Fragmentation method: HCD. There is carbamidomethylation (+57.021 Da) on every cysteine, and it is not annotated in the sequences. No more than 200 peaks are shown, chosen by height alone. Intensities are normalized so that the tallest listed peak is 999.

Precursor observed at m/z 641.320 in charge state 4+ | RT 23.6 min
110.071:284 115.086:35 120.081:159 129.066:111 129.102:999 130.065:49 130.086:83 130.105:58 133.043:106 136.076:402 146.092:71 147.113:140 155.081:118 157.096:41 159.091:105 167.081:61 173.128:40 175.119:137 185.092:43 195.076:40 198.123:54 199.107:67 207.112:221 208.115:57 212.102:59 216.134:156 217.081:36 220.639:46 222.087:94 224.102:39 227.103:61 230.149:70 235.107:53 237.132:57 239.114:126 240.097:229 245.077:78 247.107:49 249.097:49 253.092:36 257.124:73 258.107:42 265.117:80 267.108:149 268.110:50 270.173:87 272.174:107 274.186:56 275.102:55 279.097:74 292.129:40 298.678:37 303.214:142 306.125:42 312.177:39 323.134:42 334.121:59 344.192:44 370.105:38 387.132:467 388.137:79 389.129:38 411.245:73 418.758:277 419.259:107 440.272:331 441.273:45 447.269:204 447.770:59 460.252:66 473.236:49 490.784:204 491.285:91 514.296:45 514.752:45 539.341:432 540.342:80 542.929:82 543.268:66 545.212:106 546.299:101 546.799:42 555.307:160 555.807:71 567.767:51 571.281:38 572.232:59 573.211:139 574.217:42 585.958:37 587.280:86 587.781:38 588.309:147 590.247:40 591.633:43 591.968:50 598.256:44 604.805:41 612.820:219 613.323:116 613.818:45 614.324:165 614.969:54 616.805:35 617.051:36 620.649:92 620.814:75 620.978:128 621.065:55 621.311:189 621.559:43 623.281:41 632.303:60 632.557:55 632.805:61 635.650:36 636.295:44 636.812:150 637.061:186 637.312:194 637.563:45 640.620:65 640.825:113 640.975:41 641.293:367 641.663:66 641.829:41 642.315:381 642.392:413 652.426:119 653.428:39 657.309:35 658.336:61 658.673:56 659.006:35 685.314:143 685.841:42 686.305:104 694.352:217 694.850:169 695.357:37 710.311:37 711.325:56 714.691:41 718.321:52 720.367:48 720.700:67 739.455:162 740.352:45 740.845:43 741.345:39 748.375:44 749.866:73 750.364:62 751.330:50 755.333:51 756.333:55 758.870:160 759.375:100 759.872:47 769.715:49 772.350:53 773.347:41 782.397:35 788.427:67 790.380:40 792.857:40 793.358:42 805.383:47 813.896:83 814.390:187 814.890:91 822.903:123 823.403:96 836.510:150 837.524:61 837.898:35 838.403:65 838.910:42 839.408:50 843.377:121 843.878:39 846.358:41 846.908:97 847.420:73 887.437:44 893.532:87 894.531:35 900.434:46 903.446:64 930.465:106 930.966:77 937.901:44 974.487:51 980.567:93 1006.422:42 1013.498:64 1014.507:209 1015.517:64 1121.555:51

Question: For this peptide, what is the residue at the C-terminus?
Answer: K, lysine.

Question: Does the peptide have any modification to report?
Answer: Yes. Mods: oxidation on M3.

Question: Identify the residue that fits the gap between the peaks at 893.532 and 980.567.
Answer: The spacing comes out at 87.035. That corresponds to serine (S), residue mass 87.032.

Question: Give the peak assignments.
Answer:
m/z 129.102: y1-H2O
m/z 387.132: b3-NH3
m/z 539.341: y4
m/z 136.076: imm. Y
m/z 440.272: y3
m/z 110.071: imm. H
m/z 418.758: y7^2+
m/z 240.097: b2-NH3
m/z 612.820: y11^2+
m/z 694.352: y12^2+
m/z 490.784: y9^2+
m/z 447.269: y8^2+
m/z 637.312: precursor-NH3^4+ M+1
m/z 621.311: y16^3+ M+2
m/z 814.390: y14-NH3^2+
m/z 637.061: precursor-NH3^4+
m/z 694.850: y12^2+ M+1
m/z 739.455: y6
m/z 758.870: y13^2+
m/z 555.307: y10^2+
m/z 216.134: SK internal
m/z 636.812: precursor-H2O^4+
m/z 836.510: y7
m/z 685.314: b5-H2O
m/z 303.214: y2
m/z 147.113: y1
m/z 573.211: b4-NH3
m/z 620.978: y16^3+ M+1
m/z 239.114: b2-H2O
m/z 822.903: y14^2+
m/z 652.426: y5
m/z 155.081: GP internal
m/z 613.323: y11^2+ M+1
m/z 419.259: y7^2+ M+1
m/z 930.465: y16^2+
m/z 159.091: imm. W
m/z 546.299: y10-H2O^2+
m/z 759.375: y13^2+ M+1
m/z 823.403: y14^2+ M+1
m/z 980.567: y9
m/z 620.649: y16^3+
m/z 491.285: y9^2+ M+1
m/z 814.890: y14-NH3^2+ M+1
m/z 270.173: y4^2+
m/z 893.532: y8
m/z 813.896: y14-H2O^2+
m/z 130.086: y1-NH3
m/z 540.342: y4 M+1
m/z 388.137: b3-NH3 M+1
m/z 245.077: DE internal
m/z 930.966: y16^2+ M+1
m/z 279.097: YD internal
m/z 749.866: y13-H2O^2+
m/z 257.124: b2
m/z 555.807: y10^2+ M+1
m/z 720.700: y18^3+ M+1
m/z 750.364: y13-H2O^2+ M+1
m/z 658.336: y17^3+
m/z 167.081: PS-H2O internal
m/z 447.770: y8^2+ M+1
m/z 334.121: M(+15.99)W internal
m/z 572.232: b4-H2O
m/z 130.105: y1-H2O M+1
m/z 237.132: VH internal
m/z 658.673: y17^3+ M+1
m/z 198.123: SK-H2O internal
m/z 772.350: b6-H2O
m/z 718.321: b11-H2O^2+
m/z 591.968: y15^3+ M+1
m/z 473.236: SKQE internal
m/z 720.367: y18^3+
m/z 759.872: y13^2+ M+2
m/z 900.434: b7-H2O
m/z 220.639: y3^2+
m/z 514.752: b8-H2O^2+
m/z 441.273: y3 M+1
m/z 637.563: precursor-NH3^4+ M+2
m/z 344.192: SKQ internal
m/z 185.092: PS internal
m/z 591.633: y15^3+
m/z 546.799: y10-H2O^2+ M+1
m/z 685.841: y12-NH3^2+
m/z 574.217: b4-NH3 M+1
m/z 258.107: QE internal
m/z 306.125: M(+15.99)W-CO internal
m/z 157.096: PS-CO internal
m/z 773.347: b6-H2O M+1
m/z 653.428: y5 M+1
m/z 389.129: DESG internal
m/z 695.357: y12^2+ M+2
m/z 217.081: ES internal
m/z 659.006: y17^3+ M+2
m/z 894.531: y8 M+1

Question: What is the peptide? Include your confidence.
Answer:
1. QQM(+15.99)WISKQEYDESGPSIVHRK (probable)

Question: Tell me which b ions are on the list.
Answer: b2.

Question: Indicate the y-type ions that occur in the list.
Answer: y1, y2, y3, y4, y5, y6, y7, y8, y9, y10, y11, y12, y13, y14, y15, y16, y17 and y18.